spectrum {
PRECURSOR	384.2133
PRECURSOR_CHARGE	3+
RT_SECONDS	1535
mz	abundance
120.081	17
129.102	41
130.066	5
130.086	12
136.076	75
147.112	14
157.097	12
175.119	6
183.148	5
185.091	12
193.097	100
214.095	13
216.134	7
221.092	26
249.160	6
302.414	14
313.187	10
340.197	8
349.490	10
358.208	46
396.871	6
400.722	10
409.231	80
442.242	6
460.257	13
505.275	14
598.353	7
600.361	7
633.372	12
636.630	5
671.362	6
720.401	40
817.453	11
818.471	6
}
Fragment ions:
147.112,y1 +K
358.208,y3 +PN
505.275,y4 +F
633.372,y5 +K
720.401,y6 +S
817.453,y7 +P
409.231,y7^2+
221.092,b2 +GY
129.102,y1-H2O
130.086,y1-NH3
340.197,y3-H2O
400.722,y7-NH3^2+
193.097,a2
157.097,internal PS-CO
185.091,internal PS
216.134,internal SK
313.187,internal PSK
460.257,internal PSKF
120.081,imm. F
136.076,imm. Y
Likeliest peptide: GYIPSKFPNK
How sure: secure
Modified residues: none | Chemical formula: C55H83N13O14 | Theoretical neutral mass: 1149.6182 Da | Matched intensity: 84% | Cleavages seen: 7 of 9 | Protein match: Plasminogen (PLG, P00747) | Protein positions: 218-227 | Organism: Homo sapiens | Neutral mass: 1149.618 Da | Specificity: one end was not made by the enzyme | Residues whose order the peaks leave open: G1-Y2, P8-N9

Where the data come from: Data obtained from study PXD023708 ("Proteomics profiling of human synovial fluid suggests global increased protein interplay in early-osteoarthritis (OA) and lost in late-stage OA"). The sample was obtained from Homo sapiens. Sample details: material: synovial fluid; clinical group: knee osteoarthritis. Enzyme used for proteolysis: trypsin. MS2 spectra: HCD, acquired on Q Exactive HF-X.